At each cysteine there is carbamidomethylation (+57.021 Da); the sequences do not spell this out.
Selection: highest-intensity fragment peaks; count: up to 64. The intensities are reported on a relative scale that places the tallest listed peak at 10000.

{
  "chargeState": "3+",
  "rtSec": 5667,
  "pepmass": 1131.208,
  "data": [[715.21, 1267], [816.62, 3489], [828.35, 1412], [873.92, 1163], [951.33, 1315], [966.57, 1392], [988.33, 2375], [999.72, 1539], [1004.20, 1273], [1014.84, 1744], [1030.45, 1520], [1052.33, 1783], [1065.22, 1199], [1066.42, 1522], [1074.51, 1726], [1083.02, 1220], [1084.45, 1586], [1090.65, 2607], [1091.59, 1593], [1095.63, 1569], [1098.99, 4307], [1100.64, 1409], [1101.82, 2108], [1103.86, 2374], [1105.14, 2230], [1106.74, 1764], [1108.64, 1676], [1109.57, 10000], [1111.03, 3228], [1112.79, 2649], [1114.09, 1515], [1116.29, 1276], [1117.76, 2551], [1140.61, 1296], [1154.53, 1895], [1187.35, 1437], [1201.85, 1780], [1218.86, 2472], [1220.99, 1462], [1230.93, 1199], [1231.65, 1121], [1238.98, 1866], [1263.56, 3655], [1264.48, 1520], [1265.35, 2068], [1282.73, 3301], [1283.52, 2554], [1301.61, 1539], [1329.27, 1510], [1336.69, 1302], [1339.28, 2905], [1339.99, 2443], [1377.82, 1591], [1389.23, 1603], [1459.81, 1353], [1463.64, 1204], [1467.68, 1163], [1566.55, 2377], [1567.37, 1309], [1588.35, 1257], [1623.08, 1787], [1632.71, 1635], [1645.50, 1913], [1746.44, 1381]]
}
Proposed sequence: EVCNLVIQQCTNSVDPASIFQGDADEQLIK, 90%
Mods: only the fixed ones
Bonds covered: 13 of 29
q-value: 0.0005
Fragment annotation: 988.33 -> y9, 1116.29 -> y10, 1263.56 -> y11, 1463.64 -> y13, 816.62 -> y15++, 873.92 -> y16++, 1074.51 -> y20++, 1154.53 -> y21++, 1218.86 -> y22++, 1282.73 -> y23++, 1339.28 -> y24++, 715.21 -> b6, 828.35 -> b7, 1084.45 -> b9, 1645.50 -> b14, 1065.22 -> b19++, 1230.93 -> b22++, 1566.55 -> b28++, 1066.42 -> b9-H2O, 1264.48 -> y11 isotope

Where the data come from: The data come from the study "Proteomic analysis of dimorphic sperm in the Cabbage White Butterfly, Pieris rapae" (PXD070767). The sample analysed here came from Pieris rapae rapae. Sample conditions: health: wild-caught adult male. Protease for the digest: trypsin. Data were collected with CID fragmentation on Orbitrap Fusion Lumos. Low-resolution MS/MS; allow 0.5 m/z on fragment masses.